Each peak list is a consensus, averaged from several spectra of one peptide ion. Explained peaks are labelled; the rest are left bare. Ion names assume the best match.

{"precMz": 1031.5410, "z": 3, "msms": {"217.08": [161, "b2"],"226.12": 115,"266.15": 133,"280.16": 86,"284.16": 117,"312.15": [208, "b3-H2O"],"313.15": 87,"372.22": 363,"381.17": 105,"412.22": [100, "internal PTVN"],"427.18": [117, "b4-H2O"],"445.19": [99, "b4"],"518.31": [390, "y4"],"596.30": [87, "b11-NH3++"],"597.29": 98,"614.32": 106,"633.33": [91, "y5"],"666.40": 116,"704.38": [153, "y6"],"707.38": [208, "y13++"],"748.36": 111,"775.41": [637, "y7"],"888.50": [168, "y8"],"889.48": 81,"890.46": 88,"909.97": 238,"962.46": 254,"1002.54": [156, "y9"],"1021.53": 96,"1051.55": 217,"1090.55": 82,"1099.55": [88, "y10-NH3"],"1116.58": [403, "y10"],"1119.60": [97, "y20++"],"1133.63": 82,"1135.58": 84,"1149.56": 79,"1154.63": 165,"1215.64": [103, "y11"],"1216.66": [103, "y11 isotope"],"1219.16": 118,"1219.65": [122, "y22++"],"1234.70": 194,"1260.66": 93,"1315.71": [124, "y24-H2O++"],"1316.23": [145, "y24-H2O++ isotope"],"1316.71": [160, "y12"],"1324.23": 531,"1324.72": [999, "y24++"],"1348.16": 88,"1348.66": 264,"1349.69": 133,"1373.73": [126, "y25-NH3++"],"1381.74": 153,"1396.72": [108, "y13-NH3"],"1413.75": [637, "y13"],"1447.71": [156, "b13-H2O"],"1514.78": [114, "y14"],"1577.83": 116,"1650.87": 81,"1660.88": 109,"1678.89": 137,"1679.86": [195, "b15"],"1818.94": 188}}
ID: ESIDPIEAVR[+0.9840]PAWLTPTVNNIAADLMVR (confidence 99%)
Theoretical neutral mass: 3091.6012 Da | Intensity explained: 55% | Protein match: Glycerol-3-phosphate acyltransferase (plsB, P0A7A7) | Protein positions: 488-515 | Protein's organism: Escherichia coli

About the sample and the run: The biological source of the sample is Escherichia coli. These are HCD spectra.